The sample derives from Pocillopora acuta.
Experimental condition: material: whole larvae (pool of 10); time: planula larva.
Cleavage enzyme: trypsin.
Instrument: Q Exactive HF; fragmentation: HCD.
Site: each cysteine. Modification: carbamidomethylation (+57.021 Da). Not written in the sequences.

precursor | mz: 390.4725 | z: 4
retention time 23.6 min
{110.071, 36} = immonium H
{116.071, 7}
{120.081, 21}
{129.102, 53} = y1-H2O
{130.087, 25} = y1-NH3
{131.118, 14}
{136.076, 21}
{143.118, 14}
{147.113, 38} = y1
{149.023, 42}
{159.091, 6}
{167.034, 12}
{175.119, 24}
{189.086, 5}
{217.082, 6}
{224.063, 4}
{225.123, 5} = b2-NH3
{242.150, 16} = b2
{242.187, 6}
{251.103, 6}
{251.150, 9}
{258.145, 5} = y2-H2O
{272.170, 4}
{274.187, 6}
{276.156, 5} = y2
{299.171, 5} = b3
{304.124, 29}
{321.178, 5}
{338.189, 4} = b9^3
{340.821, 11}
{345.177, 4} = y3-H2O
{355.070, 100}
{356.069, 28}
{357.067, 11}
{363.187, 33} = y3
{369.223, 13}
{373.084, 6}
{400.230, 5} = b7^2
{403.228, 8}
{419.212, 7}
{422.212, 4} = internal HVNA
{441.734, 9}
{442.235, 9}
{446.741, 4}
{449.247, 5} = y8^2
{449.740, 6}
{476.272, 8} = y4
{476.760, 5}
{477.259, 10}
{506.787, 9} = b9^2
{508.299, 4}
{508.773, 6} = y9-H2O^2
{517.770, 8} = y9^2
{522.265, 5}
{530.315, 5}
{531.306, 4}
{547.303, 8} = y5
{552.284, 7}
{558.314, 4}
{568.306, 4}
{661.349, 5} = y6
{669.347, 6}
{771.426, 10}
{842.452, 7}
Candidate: LQGILHHVNALSEK - 0.99
Molecular formula: C69H115N21O20; Calculated monoisotopic mass: 1557.8627 Da; Error: -1.2 ppm; Share of listed intensity explained: 36%; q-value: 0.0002; Protein match: Dynactin subunit 2 (PMEA_00014363, A0AAU9WZ33); Position in protein: 284-297; Measured neutral mass: 1557.861 Da; Residues whose order the peaks leave open: L1-Q2